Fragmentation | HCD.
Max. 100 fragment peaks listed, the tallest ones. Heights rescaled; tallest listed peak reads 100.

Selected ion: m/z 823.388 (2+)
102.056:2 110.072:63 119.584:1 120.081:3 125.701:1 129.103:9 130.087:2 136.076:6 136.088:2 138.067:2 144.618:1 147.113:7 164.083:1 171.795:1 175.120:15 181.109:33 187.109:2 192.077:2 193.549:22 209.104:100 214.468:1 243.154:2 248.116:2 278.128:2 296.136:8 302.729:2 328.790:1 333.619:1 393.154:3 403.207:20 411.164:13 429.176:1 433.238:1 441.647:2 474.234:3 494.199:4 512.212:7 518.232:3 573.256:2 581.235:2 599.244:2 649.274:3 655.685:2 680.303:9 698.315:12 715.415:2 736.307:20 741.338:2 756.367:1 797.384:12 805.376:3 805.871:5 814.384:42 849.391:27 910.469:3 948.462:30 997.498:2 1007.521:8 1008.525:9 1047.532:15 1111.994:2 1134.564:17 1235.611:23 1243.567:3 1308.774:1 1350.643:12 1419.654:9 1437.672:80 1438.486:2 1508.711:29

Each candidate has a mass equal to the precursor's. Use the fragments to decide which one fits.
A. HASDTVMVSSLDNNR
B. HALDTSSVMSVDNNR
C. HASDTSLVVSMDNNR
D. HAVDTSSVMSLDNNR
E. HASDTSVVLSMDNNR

It's E: HASDTSVVLSMDNNR. Matched fragment ions of the b and y series: 14 for A, 7 for B, 19 for C, 11 for D and 23 for E.

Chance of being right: 99%
Peak labels: H immonium = 110.072 | y(1) = 175.120 | a(2) = 181.109 | int. SV = 187.109 | b(2) = 209.104 | b(3)-H2O = 278.128 | b(3) = 296.136 | b(4)-H2O = 393.154 | y(3) = 403.207 | b(4) = 411.164 | b(5)-H2O = 494.199 | b(5) = 512.212 | y(4) = 518.232 | b(6)-H2O = 581.235 | b(6) = 599.244 | y(5) = 649.274 | b(7)-H2O = 680.303 | b(7) = 698.315 | y(6) = 736.307 | b(8) = 797.384 | parent-H2O²⁺ = 814.384 | y(7) = 849.391 | b(9) = 910.469 | y(8) = 948.462 | b(10) = 997.498 | y(9) = 1047.532 | y(10) = 1134.564 | y(11) = 1235.611 | b(12) = 1243.567 | y(12) = 1350.643 | y(13)-H2O = 1419.654 | y(13) = 1437.672 | y(14) = 1508.711